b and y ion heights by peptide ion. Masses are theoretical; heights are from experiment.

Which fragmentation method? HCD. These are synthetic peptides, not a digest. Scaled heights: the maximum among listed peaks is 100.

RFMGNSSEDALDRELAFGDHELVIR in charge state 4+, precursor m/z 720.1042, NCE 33
175.119 43 y1
288.203 15 y2
303.644 1 b5²⁺
304.177 3 b2
347.160 4 b6²⁺
383.732 100 y6²⁺
387.271 32 y3
435.217 6 b3
441.246 16 y7²⁺
469.756 25 y8²⁺
492.239 7 b4
500.355 97 y4
512.711 5 b9²⁺
518.951 28 y13³⁺
543.291 25 y9²⁺
548.230 2 b10²⁺
557.293 2 y14³⁺
578.809 6 y10²⁺
606.282 14 b5
618.667 68 y16³⁺
629.398 98 y5
635.351 6 y11²⁺
657.009 14 y17³⁺
693.314 13 b6
699.872 4 y12²⁺
700.024 3 y18³⁺
729.034 3 y19³⁺
740.336 5 b13²⁺
750.340 29 b20³⁺
758.045 3 y20³⁺
766.457 26 y6
780.346 7 b7
793.354 39 b21³⁺
804.857 15 b14²⁺
815.066 2 y22³⁺
831.048 12 b22³⁺
835.436 6 y14²⁺
858.747 2 y23³⁺
861.399 13 b15²⁺
864.071 5 b23³⁺
881.484 6 y7
891.979 5 y15²⁺
896.918 38 b16²⁺
907.769 3 y24³⁺
927.497 8 y16²⁺
938.505 15 y8
970.452 10 b17²⁺
985.010 12 y17²⁺
998.963 9 b18²⁺
1024.415 34 b9
1049.532 6 y18²⁺
1056.476 81 b19²⁺
1085.574 6 y9
1093.048 2 y19²⁺
1095.452 4 b10
1156.611 3 y10
1222.096 3 y22²⁺
1323.563 8 b12

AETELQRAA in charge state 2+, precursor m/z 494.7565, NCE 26
161.092 4 y2
201.087 57 b2
279.672 2 y5²⁺
302.135 12 b3
317.193 19 y3
394.717 22 y7²⁺
414.714 6 b7²⁺
431.177 6 b4
445.252 40 y4
450.233 6 b8²⁺
459.238 2 y8²⁺
544.261 3 b5
558.336 66 y5
672.320 1 b6
687.378 37 y6
788.426 100 y7
828.421 4 b7
899.458 3 b8
917.469 3 y8

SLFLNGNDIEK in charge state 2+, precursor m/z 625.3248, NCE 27
147.113 6 y1
201.123 49 b2
276.155 7 y2
348.192 52 b3
389.239 3 y3
395.190 1 y7²⁺
451.733 4 y8²⁺
461.276 5 b4
504.266 3 y4
525.267 28 y9²⁺
575.319 3 b5
581.809 1 y10²⁺
618.309 4 y5
632.340 1 b6
675.331 32 y6
746.383 1 b7
789.374 100 y7
861.410 1 b8
902.458 63 y8
1049.526 55 y9

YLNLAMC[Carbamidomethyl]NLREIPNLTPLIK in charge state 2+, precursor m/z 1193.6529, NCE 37
147.113 26 y1
260.197 64 y2
277.155 35 b2
373.281 19 y3
391.198 57 b3
470.334 100 y4
504.282 13 b4
689.834 12 b11²⁺
895.561 13 y8
1378.661 30 b11
1491.745 36 b12
1916.972 15 b16

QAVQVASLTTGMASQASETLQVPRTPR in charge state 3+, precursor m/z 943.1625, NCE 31
175.119 9 y1
200.103 21 b2
272.172 3 y2
299.171 39 b3
427.230 13 b4
526.298 4 b5
534.320 3 y9²⁺
626.373 3 y5
785.421 6 y14²⁺
820.939 7 y15²⁺
886.460 10 y16²⁺
914.970 23 y17²⁺
965.494 19 y18²⁺
1016.018 47 y19²⁺
1072.560 30 y20²⁺
1116.076 55 y21²⁺
1151.595 100 y22²⁺
1201.129 50 y23²⁺
1265.158 34 y24²⁺
1314.692 14 y25²⁺

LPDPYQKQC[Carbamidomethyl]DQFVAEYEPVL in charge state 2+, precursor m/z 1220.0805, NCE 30
211.144 5 b2
231.170 18 y2
326.171 15 b3
328.223 100 y3
457.266 7 y4
586.287 6 b5
687.311 6 b11²⁺
714.346 11 b6
760.846 11 b12²⁺
810.380 7 b13²⁺
842.441 8 b7
845.898 8 b14²⁺
910.420 7 b15²⁺
970.499 7 b8
1245.557 7 b10
1373.615 5 b11
1520.684 4 b12
1619.752 7 b13

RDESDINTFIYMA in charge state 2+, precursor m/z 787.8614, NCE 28
221.095 33 y2
384.159 13 y3
466.209 36 b8²⁺
539.744 20 b9²⁺
596.286 16 b10²⁺
603.237 12 b5
677.817 5 b11²⁺
716.321 10 b6
830.364 13 b7
931.412 30 b8
1078.480 75 b9
1191.564 100 b10
1354.627 40 b11

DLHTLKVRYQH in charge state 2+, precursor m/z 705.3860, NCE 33
156.077 100 y1
229.118 3 b2
366.177 39 b3
447.199 3 y3
467.225 14 b4
522.801 5 y8²⁺
580.309 4 b5
591.331 26 y9²⁺
603.300 9 y4
627.851 12 b10²⁺
647.873 12 y10²⁺
702.368 18 y5
830.463 25 y6
943.547 23 y7
1044.595 34 y8

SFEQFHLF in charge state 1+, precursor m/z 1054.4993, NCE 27
235.108 5 b2
416.229 58 y3
492.209 11 b4
563.298 19 y4
639.277 24 b5
691.356 9 y5
776.336 100 b6
889.420 91 b7

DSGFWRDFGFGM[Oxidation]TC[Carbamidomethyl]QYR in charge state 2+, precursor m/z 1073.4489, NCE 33
175.119 38 y1
260.088 7 b3
338.182 5 y2
407.156 16 b4
466.241 8 y3
626.271 31 y4
727.319 20 y5
749.337 25 b6
864.363 62 b7
870.375 18 y13²⁺
931.376 7 y7
1011.432 21 b8
1015.935 100 y16²⁺
1068.453 9 b9
1215.522 20 b10
1272.543 7 b11
1282.534 17 y10